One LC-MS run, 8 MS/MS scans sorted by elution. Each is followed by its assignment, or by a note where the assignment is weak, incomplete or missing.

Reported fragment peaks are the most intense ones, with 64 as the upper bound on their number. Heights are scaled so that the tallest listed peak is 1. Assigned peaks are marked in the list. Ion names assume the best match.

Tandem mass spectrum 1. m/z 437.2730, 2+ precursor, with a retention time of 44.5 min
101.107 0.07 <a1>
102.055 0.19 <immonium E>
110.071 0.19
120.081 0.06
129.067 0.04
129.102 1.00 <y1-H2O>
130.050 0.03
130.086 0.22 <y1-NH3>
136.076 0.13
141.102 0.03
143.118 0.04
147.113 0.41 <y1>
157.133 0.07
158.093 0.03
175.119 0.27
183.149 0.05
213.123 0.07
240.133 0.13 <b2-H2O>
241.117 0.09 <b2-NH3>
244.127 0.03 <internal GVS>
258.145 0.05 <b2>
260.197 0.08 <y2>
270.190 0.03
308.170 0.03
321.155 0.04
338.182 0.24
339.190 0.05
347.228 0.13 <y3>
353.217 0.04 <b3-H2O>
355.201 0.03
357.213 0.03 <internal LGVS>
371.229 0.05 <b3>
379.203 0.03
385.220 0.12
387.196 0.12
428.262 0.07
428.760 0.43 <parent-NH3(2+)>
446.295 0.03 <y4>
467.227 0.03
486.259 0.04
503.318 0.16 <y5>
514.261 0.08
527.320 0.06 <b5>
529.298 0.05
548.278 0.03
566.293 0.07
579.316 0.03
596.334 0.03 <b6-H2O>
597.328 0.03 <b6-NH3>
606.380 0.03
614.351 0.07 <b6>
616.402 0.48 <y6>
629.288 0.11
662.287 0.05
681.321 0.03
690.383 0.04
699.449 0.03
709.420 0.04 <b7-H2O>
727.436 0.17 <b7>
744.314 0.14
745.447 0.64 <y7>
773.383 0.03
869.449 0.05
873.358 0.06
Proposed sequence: KELGVSLK - almost certain

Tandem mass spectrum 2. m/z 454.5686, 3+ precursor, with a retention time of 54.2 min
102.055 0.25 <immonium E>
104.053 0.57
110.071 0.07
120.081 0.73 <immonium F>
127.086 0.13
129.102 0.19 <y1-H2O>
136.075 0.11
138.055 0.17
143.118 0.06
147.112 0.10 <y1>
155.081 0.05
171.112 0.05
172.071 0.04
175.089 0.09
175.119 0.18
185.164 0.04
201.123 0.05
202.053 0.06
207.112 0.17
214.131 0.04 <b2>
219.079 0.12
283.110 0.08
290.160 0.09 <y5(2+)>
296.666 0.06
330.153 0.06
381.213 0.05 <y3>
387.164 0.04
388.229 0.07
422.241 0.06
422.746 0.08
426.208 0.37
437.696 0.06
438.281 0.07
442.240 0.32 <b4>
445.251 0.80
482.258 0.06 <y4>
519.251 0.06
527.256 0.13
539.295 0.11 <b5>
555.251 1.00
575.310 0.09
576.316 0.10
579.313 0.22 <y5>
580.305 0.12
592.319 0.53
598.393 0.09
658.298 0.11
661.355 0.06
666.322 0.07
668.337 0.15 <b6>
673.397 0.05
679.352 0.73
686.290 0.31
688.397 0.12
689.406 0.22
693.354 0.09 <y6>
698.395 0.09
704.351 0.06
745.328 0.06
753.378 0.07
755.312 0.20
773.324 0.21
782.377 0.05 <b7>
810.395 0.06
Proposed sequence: GRLDPENPTSFK at M+1 - almost certain

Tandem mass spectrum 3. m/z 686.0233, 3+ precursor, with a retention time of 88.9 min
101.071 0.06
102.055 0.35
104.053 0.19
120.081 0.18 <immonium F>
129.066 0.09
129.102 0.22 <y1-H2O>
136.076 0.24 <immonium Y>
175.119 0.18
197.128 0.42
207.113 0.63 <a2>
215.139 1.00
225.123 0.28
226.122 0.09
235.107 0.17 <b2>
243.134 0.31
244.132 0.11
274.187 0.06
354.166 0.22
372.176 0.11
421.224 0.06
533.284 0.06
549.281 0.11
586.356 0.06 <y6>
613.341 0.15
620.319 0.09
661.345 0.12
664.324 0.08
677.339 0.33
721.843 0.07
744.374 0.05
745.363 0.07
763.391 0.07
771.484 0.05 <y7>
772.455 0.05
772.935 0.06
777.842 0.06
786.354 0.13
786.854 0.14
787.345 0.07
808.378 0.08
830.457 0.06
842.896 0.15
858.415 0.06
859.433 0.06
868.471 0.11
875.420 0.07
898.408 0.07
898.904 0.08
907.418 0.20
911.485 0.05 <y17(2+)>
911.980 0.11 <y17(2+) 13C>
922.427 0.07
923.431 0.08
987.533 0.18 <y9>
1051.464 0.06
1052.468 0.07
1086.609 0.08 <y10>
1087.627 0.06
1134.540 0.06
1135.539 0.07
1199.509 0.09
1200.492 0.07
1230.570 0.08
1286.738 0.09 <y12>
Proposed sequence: SFYDTGVSLVTDK(+57.02)PVSGVK - about even

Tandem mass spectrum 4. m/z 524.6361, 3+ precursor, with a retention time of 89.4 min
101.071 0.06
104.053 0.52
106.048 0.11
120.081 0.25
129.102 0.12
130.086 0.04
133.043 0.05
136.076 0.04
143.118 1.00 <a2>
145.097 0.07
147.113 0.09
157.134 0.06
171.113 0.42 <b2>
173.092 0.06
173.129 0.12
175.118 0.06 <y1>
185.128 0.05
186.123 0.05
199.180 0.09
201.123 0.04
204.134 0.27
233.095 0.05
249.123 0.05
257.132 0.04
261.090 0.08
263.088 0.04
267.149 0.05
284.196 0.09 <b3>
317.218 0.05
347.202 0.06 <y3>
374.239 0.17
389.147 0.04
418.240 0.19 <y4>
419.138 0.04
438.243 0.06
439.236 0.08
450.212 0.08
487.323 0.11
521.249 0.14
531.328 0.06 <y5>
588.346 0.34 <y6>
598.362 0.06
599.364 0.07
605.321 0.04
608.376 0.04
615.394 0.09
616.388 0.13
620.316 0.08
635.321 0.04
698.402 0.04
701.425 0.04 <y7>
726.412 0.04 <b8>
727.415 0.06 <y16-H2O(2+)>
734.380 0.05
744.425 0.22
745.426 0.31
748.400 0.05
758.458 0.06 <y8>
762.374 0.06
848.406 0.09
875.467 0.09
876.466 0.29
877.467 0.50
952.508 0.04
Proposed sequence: VALITGGNSGIGLATAR at M+1 - almost certain

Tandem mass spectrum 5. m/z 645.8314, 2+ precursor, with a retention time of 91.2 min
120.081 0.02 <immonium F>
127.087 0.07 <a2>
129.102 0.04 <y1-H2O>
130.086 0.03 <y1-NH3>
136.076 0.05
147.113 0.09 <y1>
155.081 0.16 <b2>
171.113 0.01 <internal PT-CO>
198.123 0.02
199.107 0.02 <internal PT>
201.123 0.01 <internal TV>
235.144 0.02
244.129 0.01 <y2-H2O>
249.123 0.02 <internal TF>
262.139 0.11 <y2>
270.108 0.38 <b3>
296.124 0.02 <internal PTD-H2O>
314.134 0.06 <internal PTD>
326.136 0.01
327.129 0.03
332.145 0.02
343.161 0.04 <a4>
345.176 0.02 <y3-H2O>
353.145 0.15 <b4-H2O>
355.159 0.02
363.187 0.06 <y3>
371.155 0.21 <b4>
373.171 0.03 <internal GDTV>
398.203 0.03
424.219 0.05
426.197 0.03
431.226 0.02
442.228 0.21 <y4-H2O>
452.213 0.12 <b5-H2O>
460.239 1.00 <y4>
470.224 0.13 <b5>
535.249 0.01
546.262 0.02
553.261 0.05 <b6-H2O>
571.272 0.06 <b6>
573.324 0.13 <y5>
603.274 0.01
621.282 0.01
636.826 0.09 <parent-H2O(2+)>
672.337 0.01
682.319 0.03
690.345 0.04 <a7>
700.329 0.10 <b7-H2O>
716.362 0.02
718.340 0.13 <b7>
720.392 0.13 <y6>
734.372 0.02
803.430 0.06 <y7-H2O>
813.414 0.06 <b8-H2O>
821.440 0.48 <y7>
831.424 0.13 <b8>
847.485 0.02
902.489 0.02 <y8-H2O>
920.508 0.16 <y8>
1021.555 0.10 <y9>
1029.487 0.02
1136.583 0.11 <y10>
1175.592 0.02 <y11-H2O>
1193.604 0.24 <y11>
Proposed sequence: PGDTVTFIPTDK - almost certain

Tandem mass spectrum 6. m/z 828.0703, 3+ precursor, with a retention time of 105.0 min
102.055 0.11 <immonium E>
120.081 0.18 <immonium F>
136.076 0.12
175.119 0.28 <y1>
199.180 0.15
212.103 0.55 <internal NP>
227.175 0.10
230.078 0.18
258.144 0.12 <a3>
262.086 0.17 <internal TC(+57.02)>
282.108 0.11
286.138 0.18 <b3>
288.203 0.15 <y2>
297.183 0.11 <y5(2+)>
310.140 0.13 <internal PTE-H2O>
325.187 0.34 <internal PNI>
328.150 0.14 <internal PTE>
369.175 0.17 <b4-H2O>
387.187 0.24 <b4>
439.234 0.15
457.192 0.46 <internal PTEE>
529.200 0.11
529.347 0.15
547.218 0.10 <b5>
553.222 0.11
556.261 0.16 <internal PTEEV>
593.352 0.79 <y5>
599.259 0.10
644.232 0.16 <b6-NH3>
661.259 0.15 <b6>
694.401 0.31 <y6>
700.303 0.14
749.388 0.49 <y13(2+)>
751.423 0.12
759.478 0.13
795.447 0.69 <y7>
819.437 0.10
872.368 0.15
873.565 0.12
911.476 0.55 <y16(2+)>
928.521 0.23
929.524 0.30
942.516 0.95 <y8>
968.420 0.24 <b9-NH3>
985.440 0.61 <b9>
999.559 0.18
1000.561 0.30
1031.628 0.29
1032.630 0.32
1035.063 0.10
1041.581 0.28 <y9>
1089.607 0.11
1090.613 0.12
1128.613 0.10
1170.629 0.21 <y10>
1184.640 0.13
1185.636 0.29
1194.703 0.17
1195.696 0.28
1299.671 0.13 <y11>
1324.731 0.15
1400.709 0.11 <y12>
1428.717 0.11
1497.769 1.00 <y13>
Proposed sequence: N(+0.98)GITC(+57.02)NPNIPTEEVFTTPHALR - almost certain

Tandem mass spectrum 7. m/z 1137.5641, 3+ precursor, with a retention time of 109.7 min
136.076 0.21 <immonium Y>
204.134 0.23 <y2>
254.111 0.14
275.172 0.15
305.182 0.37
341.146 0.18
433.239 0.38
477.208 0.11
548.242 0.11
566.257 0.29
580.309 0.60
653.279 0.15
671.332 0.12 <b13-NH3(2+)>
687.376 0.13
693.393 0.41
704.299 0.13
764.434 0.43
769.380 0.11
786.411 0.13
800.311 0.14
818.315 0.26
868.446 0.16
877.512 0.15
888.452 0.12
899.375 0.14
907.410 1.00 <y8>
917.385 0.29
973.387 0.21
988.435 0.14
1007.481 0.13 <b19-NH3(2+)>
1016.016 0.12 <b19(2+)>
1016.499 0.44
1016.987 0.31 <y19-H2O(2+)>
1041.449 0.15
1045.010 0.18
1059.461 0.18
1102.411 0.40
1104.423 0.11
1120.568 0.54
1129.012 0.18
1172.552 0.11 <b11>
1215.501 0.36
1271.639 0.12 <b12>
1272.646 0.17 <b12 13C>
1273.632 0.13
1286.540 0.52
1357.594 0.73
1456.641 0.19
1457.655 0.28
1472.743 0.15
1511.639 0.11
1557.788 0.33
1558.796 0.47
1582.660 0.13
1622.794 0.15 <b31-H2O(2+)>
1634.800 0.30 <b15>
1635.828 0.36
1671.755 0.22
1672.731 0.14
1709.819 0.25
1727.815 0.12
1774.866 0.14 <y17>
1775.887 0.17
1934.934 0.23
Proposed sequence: YVIDANRDPAGVSLYPGQNTTGLVPQTDFDGK at M+2 - about even

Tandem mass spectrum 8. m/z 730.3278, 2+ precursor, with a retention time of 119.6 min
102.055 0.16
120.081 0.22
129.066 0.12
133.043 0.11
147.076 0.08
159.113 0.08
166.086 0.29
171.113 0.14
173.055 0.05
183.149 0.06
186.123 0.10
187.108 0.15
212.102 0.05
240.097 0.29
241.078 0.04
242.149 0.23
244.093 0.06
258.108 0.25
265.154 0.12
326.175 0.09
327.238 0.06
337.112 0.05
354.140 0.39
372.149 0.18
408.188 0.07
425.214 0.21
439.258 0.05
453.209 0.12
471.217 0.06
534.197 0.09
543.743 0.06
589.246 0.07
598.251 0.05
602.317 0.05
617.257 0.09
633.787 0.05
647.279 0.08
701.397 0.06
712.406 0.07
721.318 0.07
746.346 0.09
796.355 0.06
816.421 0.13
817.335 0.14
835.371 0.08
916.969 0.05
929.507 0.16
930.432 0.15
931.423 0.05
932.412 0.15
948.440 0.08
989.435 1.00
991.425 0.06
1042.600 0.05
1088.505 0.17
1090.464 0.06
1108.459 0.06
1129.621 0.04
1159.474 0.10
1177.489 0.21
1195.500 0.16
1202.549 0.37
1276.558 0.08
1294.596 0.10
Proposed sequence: no confident match

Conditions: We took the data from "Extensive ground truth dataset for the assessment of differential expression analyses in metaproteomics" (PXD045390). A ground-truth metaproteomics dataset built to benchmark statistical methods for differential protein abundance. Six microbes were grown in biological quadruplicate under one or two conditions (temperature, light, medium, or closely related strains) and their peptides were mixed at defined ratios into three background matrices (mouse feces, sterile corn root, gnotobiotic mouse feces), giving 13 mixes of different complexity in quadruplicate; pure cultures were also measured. The protease here was trypsin. Precursors were fragmented using HCD; instrument: Orbitrap Exploris 480.